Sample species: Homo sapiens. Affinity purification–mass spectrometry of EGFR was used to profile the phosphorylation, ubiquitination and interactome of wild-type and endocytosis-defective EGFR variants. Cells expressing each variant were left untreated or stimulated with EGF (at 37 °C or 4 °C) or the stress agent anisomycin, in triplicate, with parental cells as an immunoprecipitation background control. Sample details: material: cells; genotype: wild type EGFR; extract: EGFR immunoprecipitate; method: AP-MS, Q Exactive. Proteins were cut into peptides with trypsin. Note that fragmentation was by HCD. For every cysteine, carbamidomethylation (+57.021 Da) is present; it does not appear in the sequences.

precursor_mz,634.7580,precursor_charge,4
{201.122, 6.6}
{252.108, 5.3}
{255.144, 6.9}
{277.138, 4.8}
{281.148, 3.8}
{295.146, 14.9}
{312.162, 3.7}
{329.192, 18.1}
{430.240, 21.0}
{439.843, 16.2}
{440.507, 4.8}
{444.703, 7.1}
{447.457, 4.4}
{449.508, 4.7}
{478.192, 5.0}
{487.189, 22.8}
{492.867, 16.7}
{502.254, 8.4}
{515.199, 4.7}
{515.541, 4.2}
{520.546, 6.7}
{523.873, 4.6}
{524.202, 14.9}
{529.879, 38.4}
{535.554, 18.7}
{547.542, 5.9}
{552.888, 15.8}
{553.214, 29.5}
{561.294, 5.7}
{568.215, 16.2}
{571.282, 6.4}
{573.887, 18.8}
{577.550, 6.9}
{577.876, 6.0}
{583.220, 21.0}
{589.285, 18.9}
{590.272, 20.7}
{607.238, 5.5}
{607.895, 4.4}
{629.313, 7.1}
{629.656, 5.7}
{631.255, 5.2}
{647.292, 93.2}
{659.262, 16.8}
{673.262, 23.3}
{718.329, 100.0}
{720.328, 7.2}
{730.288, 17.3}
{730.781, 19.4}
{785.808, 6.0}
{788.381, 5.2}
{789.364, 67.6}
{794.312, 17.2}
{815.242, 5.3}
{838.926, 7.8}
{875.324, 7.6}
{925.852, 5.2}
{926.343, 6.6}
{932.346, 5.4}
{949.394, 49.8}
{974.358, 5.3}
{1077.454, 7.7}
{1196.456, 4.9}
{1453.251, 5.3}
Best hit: CRGKSPSDCCHNQCAAGCTGPR 99%
Calculated monoisotopic mass: 2535.0042 Da; Explained intensity: 62%; Cleavages seen: 12 of 21; Protein match: Epidermal growth factor receptor (EGFR, P00533); Position in protein: 223-244; Taxon: Homo sapiens; Order not shown by the fragments: C1-K4, P6-D8, C9-H11, G20-R22
Fragment assignments: 718.329 y7; 647.292 y6; 789.364 y8; 949.394 y9; 529.879 b13+++; 673.262 b11++; 487.189 b12+++; 583.220 b14+++; 430.240 y4; 590.272 y5; 589.285 b5; 329.192 y3; 730.288 b12++; 794.312 b13++; 295.146 b5++; 502.254 b4; 1077.454 y10; 444.703 b8++; 255.144 y2-NH3; 561.294 a5; 252.108 internal HN; 974.358 y17++